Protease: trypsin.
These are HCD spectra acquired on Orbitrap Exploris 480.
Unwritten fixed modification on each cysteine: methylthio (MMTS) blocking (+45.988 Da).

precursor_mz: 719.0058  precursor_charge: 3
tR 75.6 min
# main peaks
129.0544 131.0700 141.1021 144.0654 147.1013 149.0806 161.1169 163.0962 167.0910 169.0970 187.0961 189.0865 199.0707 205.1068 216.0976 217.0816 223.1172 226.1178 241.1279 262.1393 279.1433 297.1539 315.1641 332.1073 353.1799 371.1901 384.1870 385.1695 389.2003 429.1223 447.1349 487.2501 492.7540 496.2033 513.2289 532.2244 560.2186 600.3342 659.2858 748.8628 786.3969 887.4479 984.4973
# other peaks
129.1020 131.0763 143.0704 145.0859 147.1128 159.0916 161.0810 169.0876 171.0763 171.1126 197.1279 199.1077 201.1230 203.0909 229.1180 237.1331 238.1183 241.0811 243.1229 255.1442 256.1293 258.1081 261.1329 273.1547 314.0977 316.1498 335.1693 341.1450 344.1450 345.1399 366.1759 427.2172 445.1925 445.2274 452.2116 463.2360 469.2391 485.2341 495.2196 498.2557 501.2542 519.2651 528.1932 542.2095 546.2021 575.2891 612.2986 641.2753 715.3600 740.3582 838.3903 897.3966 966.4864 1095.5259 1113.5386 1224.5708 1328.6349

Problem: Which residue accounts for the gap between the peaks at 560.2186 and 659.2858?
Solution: They sit 99.0672 apart, and that matches valine (V) (residue mass 99.0684).

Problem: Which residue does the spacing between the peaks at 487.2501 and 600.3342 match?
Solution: The residue mass of leucine or isoleucine (L/I) is 113.0841, which matches the gap of 113.0841.

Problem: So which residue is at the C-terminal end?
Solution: Lysine (K).

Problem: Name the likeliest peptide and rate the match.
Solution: DTDDIVPASQEPTADLPQDK (prob. 0.99)

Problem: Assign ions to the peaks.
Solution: 129.1020 [y1-H2O] | 147.1128 [y1] | 189.0865 [a2] | 199.0707 [b2-H2O] | 217.0816 [b2] | 238.1183 [int(PAS-H2O)] | 256.1293 [int(PAS)] | 262.1393 [y2] | 314.0977 [b3-H2O] | 332.1073 [b3] | 341.1450 [int(PQD)] | 344.1450 [int(DDI)] | 345.1399 [int(SQE)] | 384.1870 [int(PASQ)] | 385.1695 [int(PTAD)] | 429.1223 [b4-H2O] | 445.1925 [int(TDDI)] | 447.1349 [b4] | 469.2391 [y4-H2O] | 487.2501 [y4] | 492.7540 [y9 2+] | 498.2557 [int(PTADL)] | 513.2289 [int(PASQE)] | 532.2244 [a5] | 542.2095 [b5-H2O] | 560.2186 [b5] | 600.3342 [y5] | 612.2986 [y11-H2O 2+] | 641.2753 [b6-H2O] | 659.2858 [b6] | 715.3600 [y6] | 748.8628 [y14 2+] | 786.3969 [y7] | 887.4479 [y8] | 966.4864 [y9-H2O] | 984.4973 [y9] | 1095.5259 [y10-H2O] | 1113.5386 [y10] | 1224.5708 [y11-NH3] | 1328.6349 [y12]

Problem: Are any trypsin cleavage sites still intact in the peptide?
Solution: Count: 0.

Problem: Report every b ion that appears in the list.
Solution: b2, b3, b4, b5 and b6.

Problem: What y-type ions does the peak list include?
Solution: y1, y2, y4, y5, y6, y7, y8, y9, y10, y12 and y14.